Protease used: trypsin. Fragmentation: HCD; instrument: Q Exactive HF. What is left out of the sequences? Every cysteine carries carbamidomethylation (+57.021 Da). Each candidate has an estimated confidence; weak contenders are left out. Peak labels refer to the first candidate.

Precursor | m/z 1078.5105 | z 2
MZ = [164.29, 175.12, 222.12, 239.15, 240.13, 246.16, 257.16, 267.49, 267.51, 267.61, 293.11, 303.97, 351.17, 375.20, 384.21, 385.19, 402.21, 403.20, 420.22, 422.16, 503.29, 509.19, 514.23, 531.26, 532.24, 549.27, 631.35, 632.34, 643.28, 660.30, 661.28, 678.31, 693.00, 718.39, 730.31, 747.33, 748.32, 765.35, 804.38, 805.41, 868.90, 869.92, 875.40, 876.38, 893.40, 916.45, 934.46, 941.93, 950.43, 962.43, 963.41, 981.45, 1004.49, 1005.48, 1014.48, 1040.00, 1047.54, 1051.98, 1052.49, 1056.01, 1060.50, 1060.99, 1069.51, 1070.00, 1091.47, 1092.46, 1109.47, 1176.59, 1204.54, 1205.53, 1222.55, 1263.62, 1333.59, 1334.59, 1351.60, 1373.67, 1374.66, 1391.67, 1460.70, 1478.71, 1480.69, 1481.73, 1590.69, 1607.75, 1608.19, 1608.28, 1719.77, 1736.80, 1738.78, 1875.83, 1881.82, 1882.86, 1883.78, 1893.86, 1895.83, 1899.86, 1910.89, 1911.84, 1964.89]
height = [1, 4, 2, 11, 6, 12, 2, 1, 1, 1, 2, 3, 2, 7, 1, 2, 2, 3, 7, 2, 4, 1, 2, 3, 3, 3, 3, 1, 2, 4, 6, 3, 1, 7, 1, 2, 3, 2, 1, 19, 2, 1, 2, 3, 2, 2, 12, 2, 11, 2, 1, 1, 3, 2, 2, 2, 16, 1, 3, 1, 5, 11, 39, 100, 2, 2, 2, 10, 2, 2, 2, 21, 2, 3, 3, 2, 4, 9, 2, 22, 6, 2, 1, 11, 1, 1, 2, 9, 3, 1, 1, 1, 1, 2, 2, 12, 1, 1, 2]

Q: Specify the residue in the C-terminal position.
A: Arginine, R.

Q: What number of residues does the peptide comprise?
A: Peptide length = 18 residues.

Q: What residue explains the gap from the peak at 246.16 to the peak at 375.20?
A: Between the peaks lies a gap of 129.04, matching glutamate (E), for which the residue mass is 129.04.

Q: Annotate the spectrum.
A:
| m/z | ion |
|---|---|
| 175.12 | y1 +R |
| 246.16 | y2 +A |
| 375.20 | y3 +E |
| 503.29 | y4 +K |
| 631.35 | y5 +Q |
| 718.39 | y6 +S |
| 805.41 | y7 +S |
| 934.46 | y8 +E |
| 1047.54 | y9 +L |
| 1176.59 | y10 +E |
| 1263.62 | y11 +S |
| 1391.67 | y12 +Q |
| 1478.71 | y13 +S |
| 1607.75 | y14 +E |
| 804.38 | y14++ |
| 1736.80 | y15 +E |
| 868.90 | y15++ |
| 1899.86 | y16 +Y |
| 950.43 | y16++ |
| 1014.48 | y17++ +K |
| 257.16 | b2 +QK |
| 420.22 | b3 +Y |
| 549.27 | b4 +E |
| 678.31 | b5 +E |
| 765.35 | b6 +S |
| 893.40 | b7 +Q |
| 1109.47 | b9 +SE |
| 1222.55 | b10 +L |
| 1351.60 | b11 +E |
| 1910.89 | b16 |
| 916.45 | y8-H2O |
| 1373.67 | y12-H2O |
| 1374.66 | y12-NH3 |
| 1460.70 | y13-H2O |
| 1719.77 | y15-NH3 |
| 1881.82 | y16-H2O |
| 1882.86 | y16-NH3 |
| 941.93 | y16-NH3++ |
| 1005.48 | y17-H2O++ |
| 239.15 | b2-H2O |
| 240.13 | b2-NH3 |
| 402.21 | b3-H2O |
| 403.20 | b3-NH3 |
| 531.26 | b4-H2O |
| 532.24 | b4-NH3 |
| 660.30 | b5-H2O |
| 661.28 | b5-NH3 |
| 747.33 | b6-H2O |
| 748.32 | b6-NH3 |
| 875.40 | b7-H2O |
| 876.38 | b7-NH3 |
| 962.43 | b8-H2O |
| 963.41 | b8-NH3 |
| 1091.47 | b9-H2O |
| 1092.46 | b9-NH3 |
| 1204.54 | b10-H2O |
| 1205.53 | b10-NH3 |
| 1333.59 | b11-H2O |
| 1334.59 | b11-NH3 |
| 1893.86 | b16-NH3 |
| 1964.89 | b17-NH3 |
| 1069.51 | precursor-H2O++ |
| 1070.00 | precursor-NH3++ |
| 293.11 | internal YE |
| 422.16 | internal YEE |
| 509.19 | internal YEES |

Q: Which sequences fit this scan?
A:
- QKYEESQSELESSQKEAR 99%

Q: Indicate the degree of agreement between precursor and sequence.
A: Theoretical m/z 1078.5087; mass error +1.6 ppm.

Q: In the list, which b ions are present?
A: b2, b3, b4, b5, b6, b7, b9, b10, b11 and b16.